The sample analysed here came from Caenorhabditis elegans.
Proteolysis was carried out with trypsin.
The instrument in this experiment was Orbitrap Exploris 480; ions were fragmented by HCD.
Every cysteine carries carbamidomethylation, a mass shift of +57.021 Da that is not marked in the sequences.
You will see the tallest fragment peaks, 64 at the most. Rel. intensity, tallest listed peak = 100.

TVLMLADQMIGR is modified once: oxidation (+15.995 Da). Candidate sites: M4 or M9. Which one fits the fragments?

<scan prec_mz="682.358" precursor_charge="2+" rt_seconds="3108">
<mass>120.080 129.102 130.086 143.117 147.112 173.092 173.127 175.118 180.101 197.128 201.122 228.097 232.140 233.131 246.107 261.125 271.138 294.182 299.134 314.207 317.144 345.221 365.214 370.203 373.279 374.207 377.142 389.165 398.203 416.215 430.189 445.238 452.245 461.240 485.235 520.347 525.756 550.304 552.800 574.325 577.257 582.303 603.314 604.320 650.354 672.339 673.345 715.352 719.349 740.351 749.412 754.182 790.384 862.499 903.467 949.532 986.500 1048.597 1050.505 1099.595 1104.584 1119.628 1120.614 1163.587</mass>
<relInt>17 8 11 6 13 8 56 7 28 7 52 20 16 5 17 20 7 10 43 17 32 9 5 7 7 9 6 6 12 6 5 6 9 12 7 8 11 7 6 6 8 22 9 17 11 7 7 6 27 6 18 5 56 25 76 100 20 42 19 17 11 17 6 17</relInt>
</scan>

TVLM[Oxidation]LADQMIGR, with M4 as the site. The ion evidence from y6 at 719.349, y7 at 790.384 and y8 at 903.467 matches a modified M4 and not a modification on M9.

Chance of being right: 0.99
Peak labels: 175.118 (y1), 232.140 (y2), 345.221 (y3), 604.320 (y5), 719.349 (y6), 790.384 (y7), 903.467 (y8), 1050.505 (y9), 525.756 (y9 2+), 1163.587 (y10), 582.303 (y10 2+), 201.122 (b2), 314.207 (b3), 461.240 (b4), 574.325 (b5), 986.500 (y9-CH4SO), 1099.595 (y10-CH4SO), 173.127 (a2), 650.354 (prec-CH4SO 2+), 673.345 (prec-H2O 2+), 374.207 (int LM[Oxidation]L)